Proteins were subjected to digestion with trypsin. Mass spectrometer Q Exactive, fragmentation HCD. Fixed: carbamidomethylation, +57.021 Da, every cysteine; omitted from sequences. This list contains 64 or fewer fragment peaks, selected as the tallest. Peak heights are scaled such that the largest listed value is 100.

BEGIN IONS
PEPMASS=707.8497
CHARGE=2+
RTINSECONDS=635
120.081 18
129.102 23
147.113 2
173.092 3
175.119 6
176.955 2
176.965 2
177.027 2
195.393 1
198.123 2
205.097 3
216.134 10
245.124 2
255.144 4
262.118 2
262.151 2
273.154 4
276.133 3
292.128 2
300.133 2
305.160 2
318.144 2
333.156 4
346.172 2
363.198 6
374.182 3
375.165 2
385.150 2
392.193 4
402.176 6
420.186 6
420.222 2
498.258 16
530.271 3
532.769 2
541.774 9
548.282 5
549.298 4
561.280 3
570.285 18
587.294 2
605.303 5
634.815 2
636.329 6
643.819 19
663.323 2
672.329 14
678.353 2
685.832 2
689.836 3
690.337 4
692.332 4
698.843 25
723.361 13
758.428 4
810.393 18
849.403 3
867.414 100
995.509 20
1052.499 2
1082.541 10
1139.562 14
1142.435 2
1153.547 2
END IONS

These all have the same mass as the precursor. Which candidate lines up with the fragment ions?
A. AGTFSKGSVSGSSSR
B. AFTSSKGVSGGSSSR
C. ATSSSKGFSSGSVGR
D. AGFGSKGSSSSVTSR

The answer is D. b and y ions matched in the spectrum: 5 for A, 5 for B, 3 for C and 24 for D.

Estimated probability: 99%
Fragment matches:
y9	867.414
prec-18^2	698.843
y10	995.509
y13^2	643.819
y12^2	570.285
Imm-F	120.081
y8	810.393
y10^2	498.258
y14^2	672.329
y12	1139.562
y7	723.361
y11	1082.541
int. SK	216.134
y11^2	541.774
y1	175.119
b5-18	402.176
y6	636.329
b5	420.186
y3	363.198
b7	605.303
b6	548.282
b8	692.332
b4	333.156
a5	392.193
int. GSK	273.154
y5	549.298
int. GSK-18	255.144
y9-18	849.403
b6-18	530.271
y12-18^2	561.280
b3	276.133
int. GF	205.097
b12	1052.499
y2	262.151
y3-17	346.172
y14-18^2	663.323
int. SK-18	198.123
b7-18	587.294
y13-18^2	634.815
int. GFG	262.118
y11-18^2	532.769
y2-17	245.124
a4	305.160
int. FGSK	420.222
b13	1153.547
int. FGS	292.128